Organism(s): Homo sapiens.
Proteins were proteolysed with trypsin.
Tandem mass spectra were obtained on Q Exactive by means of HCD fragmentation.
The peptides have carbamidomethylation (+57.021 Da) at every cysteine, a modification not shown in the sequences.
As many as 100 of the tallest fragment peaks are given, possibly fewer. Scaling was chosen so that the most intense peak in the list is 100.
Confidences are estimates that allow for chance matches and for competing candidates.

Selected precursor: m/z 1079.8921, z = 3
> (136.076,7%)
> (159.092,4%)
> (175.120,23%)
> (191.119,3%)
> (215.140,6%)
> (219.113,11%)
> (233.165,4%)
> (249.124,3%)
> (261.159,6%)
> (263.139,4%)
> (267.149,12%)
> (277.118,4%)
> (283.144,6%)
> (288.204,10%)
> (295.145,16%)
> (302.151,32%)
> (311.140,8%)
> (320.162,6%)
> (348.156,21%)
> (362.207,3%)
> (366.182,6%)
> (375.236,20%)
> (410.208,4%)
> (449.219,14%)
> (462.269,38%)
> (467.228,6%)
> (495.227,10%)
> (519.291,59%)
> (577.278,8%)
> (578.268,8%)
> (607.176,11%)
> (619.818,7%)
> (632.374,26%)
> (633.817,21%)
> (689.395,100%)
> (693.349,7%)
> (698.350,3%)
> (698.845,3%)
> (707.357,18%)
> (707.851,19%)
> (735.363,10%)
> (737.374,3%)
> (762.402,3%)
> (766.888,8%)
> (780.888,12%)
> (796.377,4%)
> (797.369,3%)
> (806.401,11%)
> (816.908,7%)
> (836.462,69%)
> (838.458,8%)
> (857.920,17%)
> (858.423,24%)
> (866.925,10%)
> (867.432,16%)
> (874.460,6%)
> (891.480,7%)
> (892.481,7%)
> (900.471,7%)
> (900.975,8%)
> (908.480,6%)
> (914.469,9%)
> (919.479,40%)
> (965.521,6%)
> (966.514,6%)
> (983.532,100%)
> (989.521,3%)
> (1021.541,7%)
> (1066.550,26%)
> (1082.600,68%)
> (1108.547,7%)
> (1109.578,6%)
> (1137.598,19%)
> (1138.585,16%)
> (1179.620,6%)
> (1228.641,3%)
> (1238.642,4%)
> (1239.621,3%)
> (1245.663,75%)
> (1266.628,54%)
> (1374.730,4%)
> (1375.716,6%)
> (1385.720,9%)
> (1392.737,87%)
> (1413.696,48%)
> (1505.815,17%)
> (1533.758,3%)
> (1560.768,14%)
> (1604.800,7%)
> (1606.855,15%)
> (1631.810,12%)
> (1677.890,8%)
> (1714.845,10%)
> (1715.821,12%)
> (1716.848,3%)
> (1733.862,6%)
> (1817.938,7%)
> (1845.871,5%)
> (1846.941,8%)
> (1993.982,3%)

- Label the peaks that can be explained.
  immonium Y at 136.08 | immonium W at 159.09 | y1 at 175.12 | internal FA-CO at 191.12 | internal TL at 215.14 | internal FA at 219.11 | internal IF-CO at 233.17 | internal EF-CO at 249.12 | internal IF at 261.16 | internal YV at 263.14 | internal FF-CO at 267.15 | internal EF at 277.12 | internal FY-CO at 283.14 | y2 at 288.20 | internal FF at 295.15 | internal FAT-H2O at 302.15 | internal FY at 311.14 | internal FAT at 320.16 | internal FAE at 348.16 | internal TLF at 362.21 | internal FFA at 366.18 | y3 at 375.24 | internal FYV at 410.21 | y4 at 462.27 | internal FFAT at 467.23 | internal FAEF at 495.23 | y5 at 519.29 | y6 at 632.37 | b11^2 at 633.82 | y7 at 689.40 | b12-H2O^2 at 698.35 | b12-NH3^2 at 698.85 | b12^2 at 707.36 | b6 at 735.36 | b13^2 at 780.89 | b7 at 806.40 | y8 at 836.46 | b15-H2O^2 at 857.92 | b15-NH3^2 at 858.42 | b15^2 at 866.93 | b15^2 M+1 at 867.43 | a8 at 891.48 | a8 M+1 at 892.48 | b16-H2O^2 at 914.47 | b8 at 919.48 | y9-H2O at 965.52 | y9-NH3 at 966.51 | y9 at 983.53 | b9 at 1066.55 | y10 at 1082.60 | b10 at 1137.60 | y11-NH3 at 1228.64 | a11 at 1238.64 | y11 at 1245.66 | b11 at 1266.63 | y12-H2O at 1374.73 | y12-NH3 at 1375.72 | y12 at 1392.74 | b12 at 1413.70 | y13 at 1505.82 | b13 at 1560.77 | y14 at 1606.86 | b14 at 1631.81 | y15 at 1677.89 | b15-H2O at 1714.85 | b15-NH3 at 1715.82

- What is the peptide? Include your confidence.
  1) SASFWRAIFAEFFATLFYVFFGLGSSLR, 99%

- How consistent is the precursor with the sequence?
  The calculated m/z is 1079.8902, so the error is +1.8 ppm.

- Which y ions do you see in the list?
  y1, y2, y3, y4, y5, y6, y7, y8, y9, y10, y11, y12, y13, y14 and y15.